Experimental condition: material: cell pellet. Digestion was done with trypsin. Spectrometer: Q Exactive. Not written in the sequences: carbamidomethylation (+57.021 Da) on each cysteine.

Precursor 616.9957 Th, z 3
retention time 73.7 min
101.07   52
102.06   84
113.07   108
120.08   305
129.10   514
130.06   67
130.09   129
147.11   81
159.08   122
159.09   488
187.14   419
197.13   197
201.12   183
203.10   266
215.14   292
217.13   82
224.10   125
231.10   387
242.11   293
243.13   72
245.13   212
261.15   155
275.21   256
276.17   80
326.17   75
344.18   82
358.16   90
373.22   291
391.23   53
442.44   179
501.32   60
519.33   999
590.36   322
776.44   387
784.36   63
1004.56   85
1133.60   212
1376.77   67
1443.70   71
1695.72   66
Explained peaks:
147.11: y1
275.21: y2
519.33: y4
590.36: y5
776.44: y6
1004.56: y8
1133.60: y9
159.08: b2
129.10: y1-H2O
130.09: y1-NH3
501.32: y4-H2O
242.11: b3-H2O
187.14: internal TL-CO
197.13: internal TL-H2O
203.10: internal TE-CO
215.14: internal TL
217.13: internal PF-CO
231.10: internal TE
243.13: internal EL
245.13: internal PF
276.17: internal FK
326.17: internal LTE-H2O
344.18: internal LTE
358.16: internal LED
373.22: internal PFK
102.06: imm(E)
120.08: imm(F)
159.09: imm(W)
Peptide call: ASTLTELEDIWAPFKK
Estimated probability: 99%
Calculated mass: 1847.9669 Da; Error: -0.9 ppm; Share of listed intensity explained: 85%; Bond coverage: 8 of 15; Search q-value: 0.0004; Protein match: Competence protein ComEA helix-hairpin-helix repeat region (HMPREF9195_00859, A0AA87NN62); Protein positions: 106-121; Measured neutral mass: 1847.965 Da